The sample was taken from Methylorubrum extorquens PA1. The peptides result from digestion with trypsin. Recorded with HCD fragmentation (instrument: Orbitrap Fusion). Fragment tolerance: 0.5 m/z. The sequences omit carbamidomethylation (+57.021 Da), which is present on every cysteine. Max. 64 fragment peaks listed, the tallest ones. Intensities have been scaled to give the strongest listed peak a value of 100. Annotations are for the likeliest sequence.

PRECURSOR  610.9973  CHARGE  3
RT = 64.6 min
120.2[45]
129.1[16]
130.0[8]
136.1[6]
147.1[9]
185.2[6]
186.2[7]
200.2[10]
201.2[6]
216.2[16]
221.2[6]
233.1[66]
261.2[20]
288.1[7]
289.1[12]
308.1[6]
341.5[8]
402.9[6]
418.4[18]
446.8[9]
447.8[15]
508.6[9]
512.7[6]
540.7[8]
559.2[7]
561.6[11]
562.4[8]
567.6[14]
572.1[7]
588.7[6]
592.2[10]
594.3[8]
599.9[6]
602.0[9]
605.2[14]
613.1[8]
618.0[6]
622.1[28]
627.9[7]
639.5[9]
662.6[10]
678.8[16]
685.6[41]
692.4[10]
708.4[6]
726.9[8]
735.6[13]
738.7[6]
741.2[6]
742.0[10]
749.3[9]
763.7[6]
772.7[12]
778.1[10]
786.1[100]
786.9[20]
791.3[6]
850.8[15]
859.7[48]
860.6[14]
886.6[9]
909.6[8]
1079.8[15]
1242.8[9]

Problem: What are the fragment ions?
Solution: y1 (147.1); y3 (289.1); y4 (418.4); y6 (588.7); y7 (685.6); y8 (772.7); y9 (909.6); y11 (1079.8); y11(2+) (540.7); y12 (1242.8); y12(2+) (622.1); y13(2+) (678.8); y15(2+) (786.1); y16(2+) (859.7); b2 (261.2); y2-H2O (200.2); y16-H2O(2+) (850.8); a2 (233.1); a5 (561.6); y14(2+) or b6-NH3 (735.6); prec-H2O(3+) (605.2); immonium F (120.2); immonium Y (136.1)

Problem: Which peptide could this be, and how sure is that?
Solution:
* IFTNLYGLHSPGLEAAK	confident

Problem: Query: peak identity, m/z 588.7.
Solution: m/z 588.7 is labelled y6, which refers to the last 6 residues (GLEAAK), charge 1+.

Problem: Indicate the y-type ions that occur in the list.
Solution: y1, y3, y4, y6, y7, y8, y9, y11, y12, y13, y15 and y16.

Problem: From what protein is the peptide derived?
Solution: NADH-quinone oxidoreductase subunit F (nuoF, A0AAX3WMA2), residues 8 to 24.